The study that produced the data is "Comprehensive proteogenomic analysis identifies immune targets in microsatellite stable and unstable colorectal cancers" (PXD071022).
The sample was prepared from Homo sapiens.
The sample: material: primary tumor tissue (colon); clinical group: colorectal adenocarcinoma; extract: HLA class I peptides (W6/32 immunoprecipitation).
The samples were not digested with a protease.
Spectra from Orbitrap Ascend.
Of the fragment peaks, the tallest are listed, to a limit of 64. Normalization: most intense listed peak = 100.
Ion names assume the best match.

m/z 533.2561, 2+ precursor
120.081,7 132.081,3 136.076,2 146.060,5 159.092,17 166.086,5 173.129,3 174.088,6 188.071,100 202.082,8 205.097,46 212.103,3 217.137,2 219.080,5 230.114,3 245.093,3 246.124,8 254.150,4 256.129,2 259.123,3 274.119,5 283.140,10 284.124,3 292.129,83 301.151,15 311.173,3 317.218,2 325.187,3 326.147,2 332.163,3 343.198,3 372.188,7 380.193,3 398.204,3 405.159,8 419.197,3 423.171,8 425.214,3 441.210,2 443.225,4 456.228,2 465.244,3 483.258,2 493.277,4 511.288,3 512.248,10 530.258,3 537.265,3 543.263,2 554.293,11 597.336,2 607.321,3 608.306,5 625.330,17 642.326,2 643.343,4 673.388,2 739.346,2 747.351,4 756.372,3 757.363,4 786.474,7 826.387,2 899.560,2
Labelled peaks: 159.092 is immonium W, 174.088 is a2, 202.082 is b2, 205.097 is y1, 212.103 is int(AAS-18), 219.080 is int(MS), 230.114 is int(AAS), 274.119 is y2-18, 283.140 is b3-18, 284.124 is b3-17, 292.129 is y2, 301.151 is b3, 332.163 is int(SLM), 343.198 is int(AASL), 372.188 is b4, 405.159 is y3-18, 419.197 is int(SLMS), 423.171 is y3, 425.214 is b5-18, 443.225 is b5, 512.248 is b6-18, 530.258 is b6, 625.330 is b7-18, 643.343 is b7, 747.351 is y7-18, 756.372 is b8-18, 757.363 is b8-17
Candidates:
1. NSVAASLMSW	0.99
Calculated mass: 1064.4961 Da
Precursor mass error: +1.5 ppm
Matched intensity: 56%
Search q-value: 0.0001
From protein: Interferon alpha-inducible protein 6 (IFI6, P09912)
Protein positions: 69-78
Species: Homo sapiens
Precursor neutral mass: 1064.498 Da
Order not fixed by the main ion series: N1-S2